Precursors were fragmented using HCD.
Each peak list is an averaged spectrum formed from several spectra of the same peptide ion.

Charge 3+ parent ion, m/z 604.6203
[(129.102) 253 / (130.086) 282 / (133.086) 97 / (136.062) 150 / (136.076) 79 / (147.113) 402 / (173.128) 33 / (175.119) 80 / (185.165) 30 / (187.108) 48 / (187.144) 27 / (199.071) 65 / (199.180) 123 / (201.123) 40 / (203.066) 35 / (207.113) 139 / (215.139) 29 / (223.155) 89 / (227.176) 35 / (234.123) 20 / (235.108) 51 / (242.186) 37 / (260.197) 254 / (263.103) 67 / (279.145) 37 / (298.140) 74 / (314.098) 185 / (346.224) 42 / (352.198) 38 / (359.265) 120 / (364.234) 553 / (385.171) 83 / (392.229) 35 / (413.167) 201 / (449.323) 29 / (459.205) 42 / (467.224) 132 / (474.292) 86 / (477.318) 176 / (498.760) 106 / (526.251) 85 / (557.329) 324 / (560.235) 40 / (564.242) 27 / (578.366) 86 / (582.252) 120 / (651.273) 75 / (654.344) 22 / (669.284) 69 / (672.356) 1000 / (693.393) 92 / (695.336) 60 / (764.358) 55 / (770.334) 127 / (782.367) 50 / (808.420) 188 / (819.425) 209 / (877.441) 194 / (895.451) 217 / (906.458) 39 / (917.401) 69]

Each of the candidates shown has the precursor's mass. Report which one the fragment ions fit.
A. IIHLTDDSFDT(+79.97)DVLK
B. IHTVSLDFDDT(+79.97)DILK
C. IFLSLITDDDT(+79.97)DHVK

It's A: IIHLTDDSFDT(+79.97)DVLK.

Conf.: high, 99%
What each peak is: y1-18 = 129.102, y1-17 = 130.086, y1 = 147.113, internal LT-28 = 187.144, a2 = 199.180, internal DS = 203.066, internal SF-28 = 207.113, internal LT = 215.139, b2 = 227.176, internal SF = 235.108, y2-18 = 242.186, y2 = 260.197, internal FD = 263.103, b3-18 = 346.224, internal HLT = 352.198, y3 = 359.265, b3 = 364.234, a4 = 449.323, y7(2+) = 459.205, internal HLTD = 467.224, y4 = 474.292, b4 = 477.318, y5-98 = 557.329, y9(2+) = 560.235, b5 = 578.366, y6-98 = 672.356, b6 = 693.393, y6 = 770.334, b7 = 808.420, y7-98 = 819.425, b8-18 = 877.441, b8 = 895.451, y8-98 = 906.458, y7 = 917.401